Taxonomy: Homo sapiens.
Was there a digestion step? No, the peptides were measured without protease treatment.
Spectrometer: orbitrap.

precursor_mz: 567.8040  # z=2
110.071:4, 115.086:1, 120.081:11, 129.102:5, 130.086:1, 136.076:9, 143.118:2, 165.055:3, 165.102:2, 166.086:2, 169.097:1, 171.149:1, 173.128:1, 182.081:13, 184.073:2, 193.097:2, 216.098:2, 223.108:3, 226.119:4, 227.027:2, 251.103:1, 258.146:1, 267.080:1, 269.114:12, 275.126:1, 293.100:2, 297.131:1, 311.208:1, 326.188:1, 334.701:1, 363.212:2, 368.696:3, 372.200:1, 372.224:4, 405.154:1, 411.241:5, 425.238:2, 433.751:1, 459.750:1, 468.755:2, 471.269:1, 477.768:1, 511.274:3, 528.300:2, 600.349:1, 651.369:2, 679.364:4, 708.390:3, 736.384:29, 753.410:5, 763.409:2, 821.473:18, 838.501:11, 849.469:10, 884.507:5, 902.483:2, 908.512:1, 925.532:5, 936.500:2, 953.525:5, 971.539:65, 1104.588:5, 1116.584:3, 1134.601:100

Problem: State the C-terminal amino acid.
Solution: Tyrosine, symbol Y.

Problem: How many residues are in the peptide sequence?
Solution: It has 10 residues.

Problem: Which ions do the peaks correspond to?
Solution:
136.08,imm. Y
182.08,y1
216.10,b2
226.12,int. PAG
251.10,y2-H2O
258.15,int. GIS
269.11,y2
368.70,b7-NH3^2+
372.20,b3
425.24,b8-NH3^2+
433.75,b8^2+
468.76,b9-NH3^2+
511.27,b4-NH3
528.30,b4
679.36,b6-NH3
736.38,b7-NH3
753.41,b7
763.41,y7
849.47,b8-NH3
902.48,y8-NH3
925.53,a9
936.50,b9-NH3
953.53,b9
1134.60,prec

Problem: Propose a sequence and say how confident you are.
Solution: SQRRPAGISY - secure, 99%

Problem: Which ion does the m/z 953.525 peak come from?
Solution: m/z 953.525 is due to b9, that is, the first 9 residues (SQRRPAGIS), charge 1+.